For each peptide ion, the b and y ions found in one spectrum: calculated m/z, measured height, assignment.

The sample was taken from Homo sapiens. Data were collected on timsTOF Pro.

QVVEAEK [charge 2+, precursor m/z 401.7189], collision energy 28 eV
347.193=60 "y3"; 456.245=84 "b4"; 476.235=100 "y4"; 527.282=70 "b5"; 575.304=55 "y5"; 656.325=66 "b6"; 674.372=72 "y6"

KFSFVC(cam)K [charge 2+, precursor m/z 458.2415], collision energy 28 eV
307.143=59 "y2"; 406.212=27 "y3"; 510.271=44 "b4"; 553.280=10 "y4"; 609.340=19 "b5"; 640.312=37 "y5"; 769.370=17 "b6"; 787.381=100 "y6"

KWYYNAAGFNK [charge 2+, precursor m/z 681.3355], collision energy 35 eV
465.246=100 "y4"; 478.245=98 "b3"; 536.283=52 "y5"; 721.363=41 "y7"; 826.388=85 "b6"; 884.426=44 "y8"; 954.447=37 "b8"; 1047.489=36 "y9"; 1233.569=30 "y10"

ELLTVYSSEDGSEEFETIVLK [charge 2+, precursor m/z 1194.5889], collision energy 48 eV
260.197=51 "y2"; 556.334=100 "b5"; 702.440=45 "y6"; 719.397=51 "b6"; 849.508=33 "y7"; 1137.531=20 "b10"; 1194.552=99 "b11"; 1194.625=32 "y10"; 1251.647=49 "y11"; 1366.674=34 "y12"
1669.780=18 "y15"

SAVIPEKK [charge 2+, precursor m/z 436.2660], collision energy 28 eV
258.145=100 "b3"; 275.208=57 "y2"; 404.250=37 "y3"; 468.282=33 "b5"; 501.303=43 "y4"; 614.387=36 "y5"; 713.456=60 "y6"; 784.493=46 "y7"

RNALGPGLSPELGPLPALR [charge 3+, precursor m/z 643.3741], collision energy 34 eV
342.188=74 "b3"; 455.272=17 "b4"; 456.293=85 "y4"; 512.294=65 "b5"; 531.819=100 "y10++"; 546.793=75 "b11++"; 666.368=81 "b7"; 666.430=48 "y6"; 723.451=48 "y7"; 779.452=100 "b8"
836.535=30 "y8"; 866.484=56 "b9"; 1062.631=40 "y10"; 1092.580=19 "b11"; 1149.663=18 "y11"; 1205.664=23 "b12"